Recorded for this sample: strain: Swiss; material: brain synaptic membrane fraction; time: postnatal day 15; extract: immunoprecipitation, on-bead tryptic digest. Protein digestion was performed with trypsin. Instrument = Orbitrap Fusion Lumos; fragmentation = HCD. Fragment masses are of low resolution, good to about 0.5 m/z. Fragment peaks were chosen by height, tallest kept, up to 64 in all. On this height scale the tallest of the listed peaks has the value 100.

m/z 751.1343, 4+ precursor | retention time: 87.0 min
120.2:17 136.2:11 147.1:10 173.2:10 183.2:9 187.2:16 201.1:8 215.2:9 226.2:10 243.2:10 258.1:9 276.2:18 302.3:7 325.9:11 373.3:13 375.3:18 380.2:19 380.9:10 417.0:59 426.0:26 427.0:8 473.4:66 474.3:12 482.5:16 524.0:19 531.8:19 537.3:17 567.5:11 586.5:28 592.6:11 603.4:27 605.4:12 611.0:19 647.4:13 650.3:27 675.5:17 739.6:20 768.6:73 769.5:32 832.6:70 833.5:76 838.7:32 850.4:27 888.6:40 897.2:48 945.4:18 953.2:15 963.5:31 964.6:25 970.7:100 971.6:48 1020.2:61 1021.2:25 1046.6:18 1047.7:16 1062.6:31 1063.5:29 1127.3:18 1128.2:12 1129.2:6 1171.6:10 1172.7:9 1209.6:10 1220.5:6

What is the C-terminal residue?
R, that is, arginine.

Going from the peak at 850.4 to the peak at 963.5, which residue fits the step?
Gap of 113.1 observed, consistent with residue mass 113.1 for leucine or isoleucine (L/I).

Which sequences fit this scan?
  HIGNDIVTIVFQEGEESSPAFKPSMIR [confident]

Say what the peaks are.
m/z 603.4: y5+
m/z 302.3: y5++
m/z 1046.6: y9+
m/z 524.0: y9++
m/z 567.5: y10++ +S
m/z 1220.5: y11+ +S
m/z 611.0: y11++
m/z 675.5: y12++ +E
m/z 768.6: y14++ +GE
m/z 897.2: y16++ +QE
m/z 970.7: y17++ +F
m/z 647.4: y17+++
m/z 1020.2: y18++ +V
m/z 537.3: b5+
m/z 650.3: b6+ +I
m/z 325.9: b6++
m/z 375.3: b7++ +V
m/z 850.4: b8+ +T
m/z 426.0: b8++
m/z 963.5: b9+ +I
m/z 482.5: b9++
m/z 531.8: b10++ +V
m/z 1209.6: b11+ +F
m/z 605.4: b11++
m/z 945.4: b9-H2O+
m/z 832.6: y15++ or b23+++
m/z 1062.6: b10+ or b20++
m/z 1127.3: y20++ or b21-H2O++
m/z 120.2: F immonium

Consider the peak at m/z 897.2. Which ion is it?
For m/z 897.2, the assignment is y16++: the last 16 residues (QEGEESSPAFKPSMIR), charge 2+.